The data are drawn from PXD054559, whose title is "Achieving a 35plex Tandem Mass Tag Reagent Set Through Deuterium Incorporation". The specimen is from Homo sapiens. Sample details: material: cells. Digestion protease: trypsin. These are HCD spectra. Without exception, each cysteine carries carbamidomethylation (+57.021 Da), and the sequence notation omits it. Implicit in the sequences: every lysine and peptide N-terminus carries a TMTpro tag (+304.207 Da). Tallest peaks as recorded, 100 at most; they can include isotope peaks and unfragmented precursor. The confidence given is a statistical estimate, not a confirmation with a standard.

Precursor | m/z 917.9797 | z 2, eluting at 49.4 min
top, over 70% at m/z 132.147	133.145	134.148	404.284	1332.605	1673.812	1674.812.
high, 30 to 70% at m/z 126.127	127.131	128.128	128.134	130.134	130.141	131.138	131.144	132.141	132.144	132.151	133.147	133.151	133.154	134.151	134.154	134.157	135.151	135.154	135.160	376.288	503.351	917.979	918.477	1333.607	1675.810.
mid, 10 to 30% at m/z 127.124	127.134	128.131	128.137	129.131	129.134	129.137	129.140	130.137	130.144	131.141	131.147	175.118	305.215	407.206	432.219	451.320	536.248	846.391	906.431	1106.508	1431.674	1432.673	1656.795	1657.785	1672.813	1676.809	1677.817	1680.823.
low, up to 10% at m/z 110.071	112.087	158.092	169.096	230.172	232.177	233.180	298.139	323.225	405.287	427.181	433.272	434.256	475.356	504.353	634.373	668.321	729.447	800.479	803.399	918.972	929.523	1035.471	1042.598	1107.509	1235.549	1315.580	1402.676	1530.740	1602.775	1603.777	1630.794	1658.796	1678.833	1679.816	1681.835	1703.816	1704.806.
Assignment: VVPEAELQEETMR (confidence 99%)
PTMs: only the fixed ones
Error: -1.0 ppm
Explained intensity: 80%
Cleavages seen: 10 of 12
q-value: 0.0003
Protein match: Enoyl-CoA hydratase domain-containing protein 3, mitochondrial (ECHDC3, Q96DC8)
Measured neutral mass: 1833.945 Da
Marked peaks: 175.118 y1 | 407.206 y3 | 536.248 y4 | 906.431 y7 | 1035.471 y8 | 1106.508 y9 | 1235.549 y10 | 1332.605 y11 | 1431.674 y12 | 404.284 b1 | 503.351 b2 | 729.447 b4 | 800.479 b5 | 929.523 b6 | 1042.598 b7 | 158.092 y1-NH3 | 1315.580 y11-NH3 | 376.288 a1 | 475.356 a2 | 917.979 precursor(2+) | 298.139 PEA internal | 427.181 PEAE internal | 668.321 PEAELQ internal | 112.087 R-NH3 immonium | 305.215 tag ion | 126.127 tag reporter | 127.124 tag reporter | 127.131 tag reporter | 127.134 tag reporter | 128.128 tag reporter | 128.131 tag reporter | 128.134 tag reporter | 128.137 tag reporter | 129.131 tag reporter | 129.134 tag reporter | 129.137 tag reporter | 129.140 tag reporter | 130.134 tag reporter | 130.137 tag reporter | 130.141 tag reporter | 130.144 tag reporter | 131.138 tag reporter | 131.141 tag reporter | 131.144 tag reporter | 131.147 tag reporter | 132.141 tag reporter | 132.144 tag reporter | 132.147 tag reporter | 132.151 tag reporter | 133.145 tag reporter | 133.147 tag reporter | 133.151 tag reporter | 133.154 tag reporter | 134.148 tag reporter | 134.151 tag reporter | 134.154 tag reporter | 134.157 tag reporter | 135.151 tag reporter | 135.154 tag reporter | 135.160 tag reporter | 405.287 b1 iso1 | 504.353 b2 iso1 | 918.477 precursor(2+) iso1 | 918.972 precursor(2+) iso2 | 1107.509 y9 iso1 | 1333.607 y11 iso1 | 1432.673 y12 iso1